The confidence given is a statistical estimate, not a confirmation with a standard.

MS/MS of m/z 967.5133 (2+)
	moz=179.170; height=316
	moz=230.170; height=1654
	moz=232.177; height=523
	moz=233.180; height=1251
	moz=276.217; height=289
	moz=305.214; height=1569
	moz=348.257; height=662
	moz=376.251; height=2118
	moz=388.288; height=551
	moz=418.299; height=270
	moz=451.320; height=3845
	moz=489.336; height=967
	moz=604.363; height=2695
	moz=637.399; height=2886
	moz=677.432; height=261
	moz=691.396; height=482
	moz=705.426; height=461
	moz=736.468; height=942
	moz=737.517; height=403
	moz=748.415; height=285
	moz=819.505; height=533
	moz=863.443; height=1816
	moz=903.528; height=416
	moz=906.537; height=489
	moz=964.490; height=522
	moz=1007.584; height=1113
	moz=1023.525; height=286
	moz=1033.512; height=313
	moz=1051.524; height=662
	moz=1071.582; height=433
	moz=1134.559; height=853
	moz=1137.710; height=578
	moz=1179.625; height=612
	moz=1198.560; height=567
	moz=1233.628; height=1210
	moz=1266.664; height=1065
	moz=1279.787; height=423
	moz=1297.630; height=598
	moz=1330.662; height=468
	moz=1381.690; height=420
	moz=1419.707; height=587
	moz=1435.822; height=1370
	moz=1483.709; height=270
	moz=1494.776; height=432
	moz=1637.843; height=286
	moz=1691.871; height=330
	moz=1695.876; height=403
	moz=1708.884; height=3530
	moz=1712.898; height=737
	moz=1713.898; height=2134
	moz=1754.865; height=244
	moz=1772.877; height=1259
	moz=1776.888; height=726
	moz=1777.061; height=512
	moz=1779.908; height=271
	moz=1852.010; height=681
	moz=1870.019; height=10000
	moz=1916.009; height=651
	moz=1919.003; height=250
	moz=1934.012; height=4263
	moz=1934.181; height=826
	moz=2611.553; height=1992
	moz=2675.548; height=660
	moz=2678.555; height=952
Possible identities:
1. [TMTpro]-ALDSGDTSM[Oxidation]VWK[TMTpro] (confidence 99%)
Elemental formula: C72[13C]14H138N16[15N]4O27S | Cleavages seen: 11 of 11 | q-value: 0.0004 | Protein's organism: Python bivittatus | Measured neutral mass: 1933.012 Da
Fragment ions:
ion	m/z
intact tag	305.214
a1	348.257
b1	376.251
y1	451.320
b2	489.336
b3	604.363
y2	637.399
b4	691.396
y3	736.468
b5	748.415
y4-CH4SO	819.505
b6	863.443
y5-CH4SO	906.537
b7	964.490
y6-CH4SO	1007.584
a8	1023.525
b8-H2O	1033.512
b8	1051.524
y6	1071.582
b9-CH4SO	1134.559
b9	1198.560
b10-CH4SO	1233.628
y9-CH4SO	1266.664
b10	1297.630
y9	1330.662
y10-CH4SO	1381.690
b11-CH4SO	1419.707
b11	1483.709
y11-CH4SO	1494.776
prec	1934.012

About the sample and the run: Taxonomy: Python bivittatus. Experimental condition: material: heart ventricle tissue; mixed: pooled feeding timepoints (TMT multiplex). Peptides were produced with trypsin as the protease. MS instrument: Q Exactive HF-X. Peaks come from MaxQuant's processed lists, in which most multiply charged fragments are given as 1+.